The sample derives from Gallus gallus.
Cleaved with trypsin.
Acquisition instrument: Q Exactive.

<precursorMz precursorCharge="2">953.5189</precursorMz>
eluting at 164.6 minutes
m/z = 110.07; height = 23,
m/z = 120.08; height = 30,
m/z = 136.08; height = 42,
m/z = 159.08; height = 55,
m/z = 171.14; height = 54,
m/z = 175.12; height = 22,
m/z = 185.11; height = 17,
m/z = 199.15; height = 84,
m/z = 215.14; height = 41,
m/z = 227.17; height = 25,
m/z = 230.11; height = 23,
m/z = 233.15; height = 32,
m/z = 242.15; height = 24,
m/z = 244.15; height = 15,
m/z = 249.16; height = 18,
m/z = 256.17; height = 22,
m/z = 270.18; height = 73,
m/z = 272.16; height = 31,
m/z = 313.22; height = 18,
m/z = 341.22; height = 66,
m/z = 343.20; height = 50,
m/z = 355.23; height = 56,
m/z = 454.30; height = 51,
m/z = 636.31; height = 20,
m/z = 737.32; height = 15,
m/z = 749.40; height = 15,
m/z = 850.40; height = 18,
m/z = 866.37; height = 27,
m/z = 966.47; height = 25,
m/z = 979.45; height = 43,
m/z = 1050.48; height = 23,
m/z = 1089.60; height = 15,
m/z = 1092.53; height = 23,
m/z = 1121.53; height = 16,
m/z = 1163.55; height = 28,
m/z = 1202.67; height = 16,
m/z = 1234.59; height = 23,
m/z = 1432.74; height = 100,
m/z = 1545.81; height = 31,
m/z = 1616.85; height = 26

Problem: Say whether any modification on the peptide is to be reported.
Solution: No.

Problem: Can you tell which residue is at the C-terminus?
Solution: Leucine or isoleucine, symbol L/I.

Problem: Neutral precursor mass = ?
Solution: 1905.023 Da, i.e. (m/z − 1.00728) × 2.

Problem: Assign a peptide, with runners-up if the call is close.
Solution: VVAALIEAANHIDDIAGTL
Reliability: 99%

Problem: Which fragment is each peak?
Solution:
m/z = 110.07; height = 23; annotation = imm(H),
m/z = 120.08; height = 30; annotation = ?,
m/z = 136.08; height = 42; annotation = ?,
m/z = 159.08; height = 55; annotation = ?,
m/z = 171.14; height = 54; annotation = ?,
m/z = 175.12; height = 22; annotation = ?,
m/z = 185.11; height = 17; annotation = ?,
m/z = 199.15; height = 84; annotation = ?,
m/z = 215.14; height = 41; annotation = y2-H2O,
m/z = 227.17; height = 25; annotation = int(LI),
m/z = 230.11; height = 23; annotation = int(AGT),
m/z = 233.15; height = 32; annotation = y2,
m/z = 242.15; height = 24; annotation = int(VAA),
m/z = 244.15; height = 15; annotation = ?,
m/z = 249.16; height = 18; annotation = ?,
m/z = 256.17; height = 22; annotation = int(AAL),
m/z = 270.18; height = 73; annotation = b3,
m/z = 272.16; height = 31; annotation = y3-H2O,
m/z = 313.22; height = 18; annotation = ?,
m/z = 341.22; height = 66; annotation = b4,
m/z = 343.20; height = 50; annotation = y4-H2O,
m/z = 355.23; height = 56; annotation = ?,
m/z = 454.30; height = 51; annotation = b5,
m/z = 636.31; height = 20; annotation = ?,
m/z = 737.32; height = 15; annotation = ?,
m/z = 749.40; height = 15; annotation = ?,
m/z = 850.40; height = 18; annotation = ?,
m/z = 866.37; height = 27; annotation = ?,
m/z = 966.47; height = 25; annotation = ?,
m/z = 979.45; height = 43; annotation = ?,
m/z = 1050.48; height = 23; annotation = ?,
m/z = 1089.60; height = 15; annotation = b11,
m/z = 1092.53; height = 23; annotation = ?,
m/z = 1121.53; height = 16; annotation = ?,
m/z = 1163.55; height = 28; annotation = ?,
m/z = 1202.67; height = 16; annotation = b12,
m/z = 1234.59; height = 23; annotation = ?,
m/z = 1432.74; height = 100; annotation = b14,
m/z = 1545.81; height = 31; annotation = b15,
m/z = 1616.85; height = 26; annotation = b16